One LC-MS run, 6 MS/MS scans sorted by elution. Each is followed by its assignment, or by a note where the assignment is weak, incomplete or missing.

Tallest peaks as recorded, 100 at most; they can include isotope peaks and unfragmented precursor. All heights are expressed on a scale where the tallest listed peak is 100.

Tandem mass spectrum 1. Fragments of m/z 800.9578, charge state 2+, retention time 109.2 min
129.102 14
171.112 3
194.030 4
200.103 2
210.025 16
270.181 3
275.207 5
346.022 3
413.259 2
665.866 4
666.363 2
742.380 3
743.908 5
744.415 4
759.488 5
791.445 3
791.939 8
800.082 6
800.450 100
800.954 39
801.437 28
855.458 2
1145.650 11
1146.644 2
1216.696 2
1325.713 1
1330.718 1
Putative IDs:
#1 IGVNAGSLEKDLQKK at M+1 [90%]
Ion assignments: 275.207 [y2] | 1145.650 [y10] | 1216.696 [y11] | 1330.718 [y12] | 665.866 [y12++] | 743.908 [y14++] | 171.112 [b2] | 270.181 [b3] | 1325.713 [b13] | 129.102 [y1-H2O] | 791.445 [precursor-H2O++] | 791.939 [precursor-NH3++] | 800.450 [precursor++] | 666.363 [y12++ isotope] | 744.415 [y14++ isotope] | 800.954 [precursor++ isotope] | 1146.644 [y10 isotope]

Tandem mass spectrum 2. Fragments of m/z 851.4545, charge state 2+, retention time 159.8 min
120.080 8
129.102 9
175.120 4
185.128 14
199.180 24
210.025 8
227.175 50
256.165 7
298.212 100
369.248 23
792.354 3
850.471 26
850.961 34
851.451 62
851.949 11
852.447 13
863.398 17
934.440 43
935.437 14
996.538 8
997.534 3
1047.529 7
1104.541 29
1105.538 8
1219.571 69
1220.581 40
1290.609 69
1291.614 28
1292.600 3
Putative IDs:
#1 LLALAN[+0.9840]GIAAC[+57.0215]NTLER at M+1 [90%]
Ion assignments: 175.120 [y1] | 792.354 [y6] | 863.398 [y7] | 934.440 [y8] | 1047.529 [y9] | 1104.541 [y10] | 1219.571 [y11] | 1290.609 [y12] | 227.175 [b2] | 298.212 [b3] | 199.180 [a2] | 185.128 [internal-LA] | 256.165 [internal-ALA] | 369.248 [internal-LALA] | 935.437 [y8 isotope] | 1105.538 [y10 isotope] | 1220.581 [y11 isotope] | 1291.614 [y12 isotope]

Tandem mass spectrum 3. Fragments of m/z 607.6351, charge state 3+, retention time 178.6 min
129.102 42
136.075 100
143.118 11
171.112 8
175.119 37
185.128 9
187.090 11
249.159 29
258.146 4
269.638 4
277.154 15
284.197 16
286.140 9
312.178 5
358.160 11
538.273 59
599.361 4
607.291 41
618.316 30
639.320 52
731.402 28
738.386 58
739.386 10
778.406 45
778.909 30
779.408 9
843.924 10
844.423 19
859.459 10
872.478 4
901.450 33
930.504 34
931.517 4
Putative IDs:
#1 N[+0.9840]GIYLEDLYVTPEHR at M+1 [85%]
Ion assignments: 175.119 [y1] | 312.178 [y2] | 538.273 [y4] | 269.638 [y4++] | 639.320 [y5] | 738.386 [y6] | 901.450 [y7] | 286.140 [b3] | 843.924 [y14-H2O++] | 844.423 [y14-NH3++] | 258.146 [a3] | 143.118 [internal-GI-CO] | 171.112 [internal-GI] | 249.159 [internal-IY-CO] | 277.154 [internal-IY] | 358.160 [internal-LED] | 136.075 [immonium Y] | 739.386 [y6 isotope]

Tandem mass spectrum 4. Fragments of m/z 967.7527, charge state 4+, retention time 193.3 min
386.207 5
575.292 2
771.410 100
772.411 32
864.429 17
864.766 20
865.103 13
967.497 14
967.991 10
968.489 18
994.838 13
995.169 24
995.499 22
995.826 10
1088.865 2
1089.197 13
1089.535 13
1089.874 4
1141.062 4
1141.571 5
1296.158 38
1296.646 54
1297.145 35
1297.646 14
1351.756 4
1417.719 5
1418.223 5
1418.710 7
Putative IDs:
#1 AAILVANKIDNIDPDVARAEFSPMGMGNAIPVAGSQGR at M+2 [55%]
Ion assignments: 575.292 [y6] | 771.410 [y8] | 386.207 [y8++] | 1351.756 [b13] | 994.838 [b29+++] | 1296.158 [b25-H2O++] | 772.411 [y8 isotope] | 995.169 [b29+++ isotope] | 995.499 [b29+++ 2nd isotope] | 995.826 [b29+++ 3rd isotope]

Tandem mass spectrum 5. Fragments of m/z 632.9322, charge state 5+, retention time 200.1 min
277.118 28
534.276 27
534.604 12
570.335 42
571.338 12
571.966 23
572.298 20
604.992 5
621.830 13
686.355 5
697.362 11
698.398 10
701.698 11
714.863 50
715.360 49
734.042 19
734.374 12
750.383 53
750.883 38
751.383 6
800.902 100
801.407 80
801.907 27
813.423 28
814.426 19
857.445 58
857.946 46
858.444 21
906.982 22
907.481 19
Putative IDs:
#1 EGITTLASGLQFEVLTAGEGAKPTREDNVR at M+1 [50%]
#2 DGIVTLASGLQYEVLTAGEGAKPTREDNVR at M+1 [10%]
More than one sequence is compatible with the scan.
Ion assignments (best match): 621.830 [y11++] | 686.355 [y12++] | 714.863 [y13++] | 750.383 [y14++] | 800.902 [y15++] | 534.276 [y15+++] | 857.445 [y16++] | 571.966 [y16+++] | 906.982 [y17++] | 604.992 [y17+++] | 277.118 [internal-FE] | 572.298 [y16+++ isotope] | 715.360 [y13++ isotope] | 750.883 [y14++ isotope] | 751.383 [y14++ 2nd isotope] | 801.407 [y15++ isotope] | 801.907 [y15++ 2nd isotope] | 857.946 [y16++ isotope] | 858.444 [y16++ 2nd isotope] | 907.481 [y17++ isotope]

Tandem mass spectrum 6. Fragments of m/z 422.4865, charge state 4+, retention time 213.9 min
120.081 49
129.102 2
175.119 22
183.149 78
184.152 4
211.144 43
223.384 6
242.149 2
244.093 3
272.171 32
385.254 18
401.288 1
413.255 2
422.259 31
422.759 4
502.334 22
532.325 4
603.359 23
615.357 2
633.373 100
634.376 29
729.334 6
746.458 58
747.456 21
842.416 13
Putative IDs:
#1 DQIKDEIIQAFLPR at M+1 [98%]
Ion assignments: 175.119 [y1] | 272.171 [y2] | 385.254 [y3] | 532.325 [y4] | 603.359 [y5] | 244.093 [b2] | 729.334 [b6] | 842.416 [b7] | 120.081 [immonium F]

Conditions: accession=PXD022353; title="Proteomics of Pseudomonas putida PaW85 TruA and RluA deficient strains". Species sampled: Pseudomonas putida KT2440. Sample conditions: strain: PaW85 (KT2440 isogenic); material: whole cells; genotype: rluA deletion; medium: M9 glucose + casamino acids; time: mid-log phase. The proteins were cleaved with trypsin. These spectra were measured on LTQ Orbitrap XL.